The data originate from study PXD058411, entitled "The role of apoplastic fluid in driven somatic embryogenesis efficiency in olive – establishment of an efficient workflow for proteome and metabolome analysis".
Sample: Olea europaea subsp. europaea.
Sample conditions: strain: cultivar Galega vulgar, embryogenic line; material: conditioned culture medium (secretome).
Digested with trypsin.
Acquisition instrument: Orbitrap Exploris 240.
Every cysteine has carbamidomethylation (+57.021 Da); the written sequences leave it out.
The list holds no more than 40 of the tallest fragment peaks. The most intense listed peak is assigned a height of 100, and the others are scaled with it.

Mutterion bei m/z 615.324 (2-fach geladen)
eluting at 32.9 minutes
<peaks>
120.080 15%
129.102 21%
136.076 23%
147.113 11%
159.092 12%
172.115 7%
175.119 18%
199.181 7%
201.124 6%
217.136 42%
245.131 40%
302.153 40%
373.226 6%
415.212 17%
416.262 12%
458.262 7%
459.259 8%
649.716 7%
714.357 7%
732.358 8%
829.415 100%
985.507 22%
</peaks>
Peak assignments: 175.12 = y1; 416.26 = y3; 732.36 = y6; 829.42 = y7; 415.21 = y7++; 985.51 = y9; 245.13 = b2; 302.15 = b3; 714.36 = y6-H2O; 217.14 = a2
Hits: {"MLGVPNSDLQR": 0.99}
Mods: none
Molecular formula: C51H88N16O17S
Share of listed intensity explained: 70%
Taxon: Olea europaea
Precursor neutral mass: 1228.633 Da